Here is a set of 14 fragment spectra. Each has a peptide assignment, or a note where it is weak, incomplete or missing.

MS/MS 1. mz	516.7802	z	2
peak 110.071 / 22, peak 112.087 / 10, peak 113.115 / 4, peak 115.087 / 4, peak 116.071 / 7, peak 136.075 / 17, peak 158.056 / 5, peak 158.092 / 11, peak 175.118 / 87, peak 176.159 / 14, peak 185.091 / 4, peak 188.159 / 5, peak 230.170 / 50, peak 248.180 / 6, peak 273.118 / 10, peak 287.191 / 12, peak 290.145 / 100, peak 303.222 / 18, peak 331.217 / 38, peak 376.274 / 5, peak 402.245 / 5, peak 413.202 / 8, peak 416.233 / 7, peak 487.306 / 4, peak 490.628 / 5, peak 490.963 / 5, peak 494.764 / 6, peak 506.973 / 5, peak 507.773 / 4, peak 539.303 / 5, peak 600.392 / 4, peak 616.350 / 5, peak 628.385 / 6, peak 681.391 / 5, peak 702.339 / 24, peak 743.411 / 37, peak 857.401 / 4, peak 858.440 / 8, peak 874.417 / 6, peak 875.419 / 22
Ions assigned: y2 at 290.145 | y1 at 175.118 | tag ion at 230.170 | b1 at 331.217 | b5 at 743.411 | y6 at 702.339 | a1 at 303.222 | y1-NH3 at 158.092 | Imm-R-NH3 at 112.087 | y2-NH3 at 273.118 | b6 at 858.440 | internal PSLD at 413.202 | b4 at 628.385 | internal PS at 185.091 | a4 at 600.392 | a3 at 487.306 | prec-H2O^2+ at 507.773
Likeliest peptide: [+229.1629]-TPSLDDR
Estimated confidence: 0.30
Other candidates: something unlisted [0.70]

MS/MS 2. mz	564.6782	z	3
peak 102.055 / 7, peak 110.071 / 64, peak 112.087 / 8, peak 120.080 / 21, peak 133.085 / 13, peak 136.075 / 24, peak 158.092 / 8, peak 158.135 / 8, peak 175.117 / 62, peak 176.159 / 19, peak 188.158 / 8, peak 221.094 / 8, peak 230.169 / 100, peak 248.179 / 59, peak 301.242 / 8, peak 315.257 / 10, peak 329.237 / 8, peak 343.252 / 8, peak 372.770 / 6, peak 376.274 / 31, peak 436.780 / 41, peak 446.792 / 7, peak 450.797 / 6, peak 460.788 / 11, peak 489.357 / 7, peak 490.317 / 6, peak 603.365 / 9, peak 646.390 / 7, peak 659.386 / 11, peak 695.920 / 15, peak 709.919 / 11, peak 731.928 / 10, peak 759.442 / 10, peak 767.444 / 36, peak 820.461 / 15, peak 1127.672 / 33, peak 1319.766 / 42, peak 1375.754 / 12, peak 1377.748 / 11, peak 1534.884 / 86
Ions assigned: tag ion at 230.169 | y1 at 175.117 | b8 at 1319.766 | b4^2+ at 436.780 | Imm-Y at 136.075 | y7 at 820.461 | b9^2+ at 709.919 | b7^2+ at 603.365 | y1-NH3 at 158.092 | Imm-R-NH3 at 112.087
Likeliest peptide: [+229.1629]-GLK[+229.1629]DYLGNVVR
Estimated confidence: 0.70
Other candidates: something unlisted [0.30]

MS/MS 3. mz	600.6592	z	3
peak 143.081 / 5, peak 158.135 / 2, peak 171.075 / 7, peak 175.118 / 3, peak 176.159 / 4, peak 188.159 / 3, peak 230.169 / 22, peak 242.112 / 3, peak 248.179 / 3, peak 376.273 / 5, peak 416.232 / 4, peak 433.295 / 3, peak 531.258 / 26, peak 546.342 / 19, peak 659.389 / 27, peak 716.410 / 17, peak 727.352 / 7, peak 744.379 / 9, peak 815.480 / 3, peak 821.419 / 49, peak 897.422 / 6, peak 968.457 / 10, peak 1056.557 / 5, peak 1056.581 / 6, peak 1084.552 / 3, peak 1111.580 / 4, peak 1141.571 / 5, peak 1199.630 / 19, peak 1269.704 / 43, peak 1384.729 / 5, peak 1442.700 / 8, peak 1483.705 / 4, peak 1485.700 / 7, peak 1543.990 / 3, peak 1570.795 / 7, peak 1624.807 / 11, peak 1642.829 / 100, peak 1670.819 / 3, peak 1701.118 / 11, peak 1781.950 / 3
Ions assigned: none
Likeliest peptide: unknown

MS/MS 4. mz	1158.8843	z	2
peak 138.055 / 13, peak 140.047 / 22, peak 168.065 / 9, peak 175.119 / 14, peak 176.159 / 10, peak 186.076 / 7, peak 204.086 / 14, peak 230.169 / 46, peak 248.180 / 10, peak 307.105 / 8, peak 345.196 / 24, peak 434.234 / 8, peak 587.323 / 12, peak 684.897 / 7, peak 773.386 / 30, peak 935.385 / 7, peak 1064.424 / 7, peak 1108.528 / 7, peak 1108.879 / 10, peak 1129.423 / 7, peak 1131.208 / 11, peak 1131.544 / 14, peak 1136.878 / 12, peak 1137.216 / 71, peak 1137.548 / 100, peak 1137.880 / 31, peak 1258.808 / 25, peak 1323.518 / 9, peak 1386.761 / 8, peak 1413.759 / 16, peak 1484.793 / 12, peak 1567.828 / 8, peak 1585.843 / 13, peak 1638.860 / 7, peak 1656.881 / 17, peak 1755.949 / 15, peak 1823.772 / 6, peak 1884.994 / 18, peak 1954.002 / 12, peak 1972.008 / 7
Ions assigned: none
Likeliest peptide: unidentified

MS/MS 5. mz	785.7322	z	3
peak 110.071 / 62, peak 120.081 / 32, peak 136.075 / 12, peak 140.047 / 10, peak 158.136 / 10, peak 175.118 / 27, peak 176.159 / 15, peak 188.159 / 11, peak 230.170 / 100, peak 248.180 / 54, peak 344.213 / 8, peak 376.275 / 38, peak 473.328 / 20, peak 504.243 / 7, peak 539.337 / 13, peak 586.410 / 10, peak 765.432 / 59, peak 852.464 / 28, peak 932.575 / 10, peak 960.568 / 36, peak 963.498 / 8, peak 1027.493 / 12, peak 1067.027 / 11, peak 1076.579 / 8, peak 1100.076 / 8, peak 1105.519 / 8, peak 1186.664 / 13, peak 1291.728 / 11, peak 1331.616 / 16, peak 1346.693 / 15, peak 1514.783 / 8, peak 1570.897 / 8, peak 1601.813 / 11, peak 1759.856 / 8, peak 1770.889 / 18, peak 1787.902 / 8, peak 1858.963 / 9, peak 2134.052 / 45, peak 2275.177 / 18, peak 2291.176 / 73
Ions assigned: none
Likeliest peptide: none found

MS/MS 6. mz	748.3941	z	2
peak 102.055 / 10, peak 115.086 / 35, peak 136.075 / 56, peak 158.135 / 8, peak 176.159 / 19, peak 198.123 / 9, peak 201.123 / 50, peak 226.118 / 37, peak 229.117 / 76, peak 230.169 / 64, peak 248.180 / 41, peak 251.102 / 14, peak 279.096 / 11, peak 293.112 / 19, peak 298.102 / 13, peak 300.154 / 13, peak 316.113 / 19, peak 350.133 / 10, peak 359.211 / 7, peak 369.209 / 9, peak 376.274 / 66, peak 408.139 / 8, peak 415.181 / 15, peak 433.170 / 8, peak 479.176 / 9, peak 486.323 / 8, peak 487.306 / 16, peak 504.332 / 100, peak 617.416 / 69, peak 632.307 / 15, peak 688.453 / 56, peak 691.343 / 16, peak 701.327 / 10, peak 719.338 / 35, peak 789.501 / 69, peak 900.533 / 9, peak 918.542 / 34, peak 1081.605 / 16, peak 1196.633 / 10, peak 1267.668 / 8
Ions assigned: none
Likeliest peptide: unidentified

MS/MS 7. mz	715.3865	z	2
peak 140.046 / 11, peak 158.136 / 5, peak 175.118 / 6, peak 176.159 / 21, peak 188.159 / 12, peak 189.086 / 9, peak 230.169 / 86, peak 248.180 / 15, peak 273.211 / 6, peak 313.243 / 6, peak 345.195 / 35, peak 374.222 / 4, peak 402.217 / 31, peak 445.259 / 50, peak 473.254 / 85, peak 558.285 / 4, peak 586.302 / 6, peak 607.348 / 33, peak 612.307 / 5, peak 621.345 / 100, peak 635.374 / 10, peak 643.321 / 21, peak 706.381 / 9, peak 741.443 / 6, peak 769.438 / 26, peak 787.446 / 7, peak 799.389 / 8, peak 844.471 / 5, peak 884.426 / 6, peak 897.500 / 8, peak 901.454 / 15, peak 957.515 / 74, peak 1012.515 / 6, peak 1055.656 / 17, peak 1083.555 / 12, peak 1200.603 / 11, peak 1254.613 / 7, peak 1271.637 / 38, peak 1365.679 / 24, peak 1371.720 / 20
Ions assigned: none
Likeliest peptide: unidentified

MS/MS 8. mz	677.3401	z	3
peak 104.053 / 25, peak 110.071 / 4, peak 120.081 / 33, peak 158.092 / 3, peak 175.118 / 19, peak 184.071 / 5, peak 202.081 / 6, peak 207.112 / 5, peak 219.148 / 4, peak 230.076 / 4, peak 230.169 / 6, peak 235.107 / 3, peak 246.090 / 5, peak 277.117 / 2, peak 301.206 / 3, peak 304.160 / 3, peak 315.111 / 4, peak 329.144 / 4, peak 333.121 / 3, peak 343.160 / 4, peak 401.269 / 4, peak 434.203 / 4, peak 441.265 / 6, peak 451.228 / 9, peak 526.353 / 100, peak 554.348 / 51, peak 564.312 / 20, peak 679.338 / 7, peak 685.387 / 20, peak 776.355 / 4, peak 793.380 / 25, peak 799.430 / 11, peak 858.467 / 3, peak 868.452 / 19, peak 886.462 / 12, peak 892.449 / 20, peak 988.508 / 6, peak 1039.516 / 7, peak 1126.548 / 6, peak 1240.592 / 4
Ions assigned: none
Likeliest peptide: not identified

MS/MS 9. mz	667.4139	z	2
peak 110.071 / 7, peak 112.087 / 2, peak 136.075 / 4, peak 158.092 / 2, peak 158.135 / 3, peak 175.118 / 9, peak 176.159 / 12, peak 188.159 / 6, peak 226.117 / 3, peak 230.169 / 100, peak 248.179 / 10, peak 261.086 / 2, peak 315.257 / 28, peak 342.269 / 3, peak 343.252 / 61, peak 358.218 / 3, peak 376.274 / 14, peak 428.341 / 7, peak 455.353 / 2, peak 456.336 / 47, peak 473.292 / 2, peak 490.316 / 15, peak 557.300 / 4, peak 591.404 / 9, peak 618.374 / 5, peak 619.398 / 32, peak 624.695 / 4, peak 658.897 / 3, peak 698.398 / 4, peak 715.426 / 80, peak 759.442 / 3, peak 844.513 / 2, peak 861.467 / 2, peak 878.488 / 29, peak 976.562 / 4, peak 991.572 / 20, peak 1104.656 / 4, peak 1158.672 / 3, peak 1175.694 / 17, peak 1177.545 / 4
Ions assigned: tag ion at 230.169 | y4 at 715.426 | b1 at 343.252 | b2 at 456.336 | b3 at 619.398 | y5 at 878.488 | a1 at 315.257 | y6 at 991.572 | y2 at 490.316 | y1 at 376.274 | a3 at 591.404 | a2 at 428.341 | y3 at 618.374 | Imm-Y at 136.075 | y4-NH3 at 698.398 | prec-NH3^2+ at 658.897 | internal PQ at 226.117 | y4^2+ at 358.218 | y2-NH3 at 473.292 | b5 at 844.513 | y5-NH3 at 861.467
Likeliest peptide: [+229.1629]-IIYPQNK[+229.1629]
Estimated confidence: 0.95
Matched intensity: 82% | Species: Nematostella vectensis | Order not shown by the fragments: none

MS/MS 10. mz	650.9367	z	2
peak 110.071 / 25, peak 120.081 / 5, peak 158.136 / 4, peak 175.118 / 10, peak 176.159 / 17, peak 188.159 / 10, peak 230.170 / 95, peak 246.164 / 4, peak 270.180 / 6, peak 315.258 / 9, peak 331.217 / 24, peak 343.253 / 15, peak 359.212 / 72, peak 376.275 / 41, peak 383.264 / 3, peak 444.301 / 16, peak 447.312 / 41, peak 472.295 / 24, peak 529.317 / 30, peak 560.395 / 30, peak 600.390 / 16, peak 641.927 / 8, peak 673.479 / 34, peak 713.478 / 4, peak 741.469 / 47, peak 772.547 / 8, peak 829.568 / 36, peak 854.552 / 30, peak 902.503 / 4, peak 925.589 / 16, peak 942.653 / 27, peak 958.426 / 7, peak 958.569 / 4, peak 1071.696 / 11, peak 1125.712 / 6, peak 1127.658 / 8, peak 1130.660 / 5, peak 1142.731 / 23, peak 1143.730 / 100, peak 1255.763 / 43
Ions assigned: tag ion at 230.170 | b1 at 359.212 | b5 at 741.469 | y2 at 447.312 | y1 at 376.275 | y6 at 829.568 | y4 at 673.479 | y3 at 560.395 | b3 at 529.317 | b6 at 854.552 | y7 at 942.653 | a1 at 331.217 | b2 at 472.295 | b7 at 925.589 | a2 at 444.301 | y5 at 772.547 | prec-H2O^2+ at 641.927 | internal IGV at 270.180 | a5 at 713.478 | internal IGVL at 383.264
Likeliest peptide: [+229.1629]-EIGVLLAK[+229.1629]
Estimated confidence: 0.99
Matched intensity: 64% | Species: Nematostella vectensis | Order not shown by the fragments: none

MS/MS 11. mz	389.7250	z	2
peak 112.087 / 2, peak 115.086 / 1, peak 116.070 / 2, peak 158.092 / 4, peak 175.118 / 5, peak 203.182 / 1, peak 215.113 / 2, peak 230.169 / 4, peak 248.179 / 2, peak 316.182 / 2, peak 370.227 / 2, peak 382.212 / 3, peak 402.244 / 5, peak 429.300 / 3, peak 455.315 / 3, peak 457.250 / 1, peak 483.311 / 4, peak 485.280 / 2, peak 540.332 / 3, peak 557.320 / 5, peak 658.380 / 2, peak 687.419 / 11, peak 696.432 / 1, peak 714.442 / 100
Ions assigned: none
Likeliest peptide: unknown

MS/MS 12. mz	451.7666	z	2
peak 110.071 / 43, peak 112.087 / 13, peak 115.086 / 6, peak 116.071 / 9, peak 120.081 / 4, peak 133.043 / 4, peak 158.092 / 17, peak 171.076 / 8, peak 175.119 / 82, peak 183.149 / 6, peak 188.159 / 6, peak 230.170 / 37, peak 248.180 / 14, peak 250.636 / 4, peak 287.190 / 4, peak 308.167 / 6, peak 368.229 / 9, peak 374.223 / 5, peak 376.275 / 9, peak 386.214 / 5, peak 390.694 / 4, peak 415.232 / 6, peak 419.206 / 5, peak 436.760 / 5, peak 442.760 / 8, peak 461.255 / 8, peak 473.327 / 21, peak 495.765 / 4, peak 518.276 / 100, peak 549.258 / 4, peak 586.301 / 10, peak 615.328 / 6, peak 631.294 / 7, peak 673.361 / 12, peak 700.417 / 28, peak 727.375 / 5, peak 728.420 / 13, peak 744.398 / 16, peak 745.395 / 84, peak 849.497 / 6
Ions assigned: b4 at 518.276 | y1 at 175.119 | tag ion at 230.170 | y1-NH3 at 158.092 | Imm-R-NH3 at 112.087 | y3-NH3 at 368.229 | prec-H2O^2+ at 442.760 | b3 at 461.255 | b5 at 615.328 | b2 at 374.223 | b1 at 287.190
Likeliest peptide: [+229.1629]-GSSGPIR
Estimated confidence: 0.85
Other candidates: something unlisted [0.15]
Matched intensity: 45% | Species: Nematostella vectensis | Order not shown by the fragments: none

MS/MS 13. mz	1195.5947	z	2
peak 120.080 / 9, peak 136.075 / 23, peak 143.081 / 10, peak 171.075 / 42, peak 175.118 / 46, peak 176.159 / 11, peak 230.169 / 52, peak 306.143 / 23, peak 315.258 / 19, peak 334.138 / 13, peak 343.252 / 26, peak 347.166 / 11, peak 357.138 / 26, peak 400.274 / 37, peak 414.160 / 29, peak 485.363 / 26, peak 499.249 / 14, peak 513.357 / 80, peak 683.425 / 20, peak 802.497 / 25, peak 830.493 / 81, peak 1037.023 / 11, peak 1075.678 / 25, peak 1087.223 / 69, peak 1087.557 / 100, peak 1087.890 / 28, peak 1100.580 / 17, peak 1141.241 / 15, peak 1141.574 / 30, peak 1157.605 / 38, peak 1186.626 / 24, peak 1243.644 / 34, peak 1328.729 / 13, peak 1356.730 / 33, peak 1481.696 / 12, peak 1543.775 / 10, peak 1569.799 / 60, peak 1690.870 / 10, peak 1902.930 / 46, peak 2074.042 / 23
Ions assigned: none
Likeliest peptide: no reliable match

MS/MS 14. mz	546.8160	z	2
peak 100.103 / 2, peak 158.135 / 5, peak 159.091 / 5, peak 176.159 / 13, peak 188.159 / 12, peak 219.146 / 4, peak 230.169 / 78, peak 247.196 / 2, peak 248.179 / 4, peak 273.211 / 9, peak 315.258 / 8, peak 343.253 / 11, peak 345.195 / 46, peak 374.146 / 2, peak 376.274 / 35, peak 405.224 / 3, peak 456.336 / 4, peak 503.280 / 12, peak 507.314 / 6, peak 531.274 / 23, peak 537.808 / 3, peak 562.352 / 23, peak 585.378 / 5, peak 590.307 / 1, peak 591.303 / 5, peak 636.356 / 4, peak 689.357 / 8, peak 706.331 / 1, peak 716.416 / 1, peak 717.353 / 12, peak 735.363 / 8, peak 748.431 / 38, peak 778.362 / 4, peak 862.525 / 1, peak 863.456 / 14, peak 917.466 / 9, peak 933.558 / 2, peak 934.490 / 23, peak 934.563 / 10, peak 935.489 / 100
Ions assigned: none
Likeliest peptide: no reliable match

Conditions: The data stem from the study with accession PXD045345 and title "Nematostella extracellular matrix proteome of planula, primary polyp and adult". The material is from Nematostella vectensis. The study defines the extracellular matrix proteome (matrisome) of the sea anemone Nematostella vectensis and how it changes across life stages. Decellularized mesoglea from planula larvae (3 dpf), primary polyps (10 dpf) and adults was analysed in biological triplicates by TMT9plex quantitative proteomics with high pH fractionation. Digestion was done with trypsin. The instrument in this experiment was Q Exactive.